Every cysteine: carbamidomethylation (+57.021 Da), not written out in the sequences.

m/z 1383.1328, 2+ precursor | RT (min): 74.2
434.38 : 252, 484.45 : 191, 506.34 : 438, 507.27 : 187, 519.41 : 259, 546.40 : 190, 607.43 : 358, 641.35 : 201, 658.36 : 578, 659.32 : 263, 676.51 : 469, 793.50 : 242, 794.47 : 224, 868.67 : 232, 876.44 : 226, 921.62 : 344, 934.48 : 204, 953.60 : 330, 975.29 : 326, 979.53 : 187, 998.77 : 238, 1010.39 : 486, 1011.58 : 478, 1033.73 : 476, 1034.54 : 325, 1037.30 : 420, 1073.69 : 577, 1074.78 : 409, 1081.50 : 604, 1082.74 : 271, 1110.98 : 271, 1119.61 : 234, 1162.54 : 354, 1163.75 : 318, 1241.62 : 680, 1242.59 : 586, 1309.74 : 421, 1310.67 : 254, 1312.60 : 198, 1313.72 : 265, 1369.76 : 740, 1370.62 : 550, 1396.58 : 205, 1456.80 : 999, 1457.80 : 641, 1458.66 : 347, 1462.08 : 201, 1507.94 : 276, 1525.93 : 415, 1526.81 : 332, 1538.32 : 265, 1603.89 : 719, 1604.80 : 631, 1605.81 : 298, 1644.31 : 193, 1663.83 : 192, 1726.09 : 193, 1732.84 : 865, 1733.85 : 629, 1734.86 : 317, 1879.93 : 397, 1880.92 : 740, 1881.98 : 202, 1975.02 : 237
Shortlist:
1) GTQFLEPLFEFSGACAGCGETPYVK [99%]
Mods: only the fixed ones; Molecular formula: C124H181N29O39S2; Share of listed intensity explained: 61%; Cleavages seen: 15 of 24; Neutral mass: 2764.251 Da; Residues whose order the peaks leave open: G1-F4, L5-E6, P7-L8, G19-E20, P22-K25
What each peak is: 506.34 y4, 607.43 y5, 793.50 y7, 953.60 y8, 1010.39 y9, 1081.50 y10, 1241.62 y11, 1312.60 y12, 1369.76 y13, 1456.80 y14, 1603.89 y15, 1732.84 y16, 1879.93 y17, 434.38 b4, 676.51 b6, 1033.73 b9, 1162.54 b10, 1309.74 b11, 1396.58 b12, 1975.02 y18-H2O, 658.36 b6-H2O, 868.67 b8-H2O, 1507.94 b14-NH3, 519.41 a5, 507.27 y4 isotope, 1034.54 b9 isotope, 1242.59 y11 isotope, 1310.67 b11 isotope, 1370.62 y13 isotope, 1457.80 y14 isotope, 1604.80 y15 isotope, 1733.85 y16 isotope

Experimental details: Sample from Cutibacterium granulosum DSM 20700. Digestion: trypsin. Setup: Orbitrap Fusion Lumos, CID. Fragments were measured at unit resolution, so match them within 0.5 m/z.